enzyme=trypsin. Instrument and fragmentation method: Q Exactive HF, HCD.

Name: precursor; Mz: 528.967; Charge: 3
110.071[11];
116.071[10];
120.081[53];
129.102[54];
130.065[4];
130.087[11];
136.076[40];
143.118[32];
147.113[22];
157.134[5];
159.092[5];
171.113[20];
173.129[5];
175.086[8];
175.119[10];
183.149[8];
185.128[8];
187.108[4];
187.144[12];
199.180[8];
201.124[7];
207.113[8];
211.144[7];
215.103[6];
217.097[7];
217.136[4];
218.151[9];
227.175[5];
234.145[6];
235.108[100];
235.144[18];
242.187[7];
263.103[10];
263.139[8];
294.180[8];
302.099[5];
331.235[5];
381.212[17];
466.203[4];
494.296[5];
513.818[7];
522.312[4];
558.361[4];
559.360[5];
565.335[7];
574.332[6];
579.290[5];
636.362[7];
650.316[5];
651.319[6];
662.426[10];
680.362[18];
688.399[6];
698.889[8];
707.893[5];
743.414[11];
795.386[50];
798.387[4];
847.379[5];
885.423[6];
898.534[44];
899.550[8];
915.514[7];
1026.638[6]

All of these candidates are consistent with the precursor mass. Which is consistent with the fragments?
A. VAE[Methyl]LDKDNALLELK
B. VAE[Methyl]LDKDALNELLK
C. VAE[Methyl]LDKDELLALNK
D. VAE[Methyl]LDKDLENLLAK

VAE[Methyl]LDKDLENLLAK, candidate D.

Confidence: strong, 85%
Labelled peaks: 147.113 = y1, 218.151 = y2, 331.235 = y3, 558.361 = y5, 915.514 = y8, 522.312 = y9++, 636.362 = y11++, 707.893 = y12++, 743.414 = y13++, 171.113 = b2, 129.102 = y1-H2O, 130.087 = y1-NH3, 201.124 = y2-NH3, 698.889 = y12-H2O++, 143.118 = a2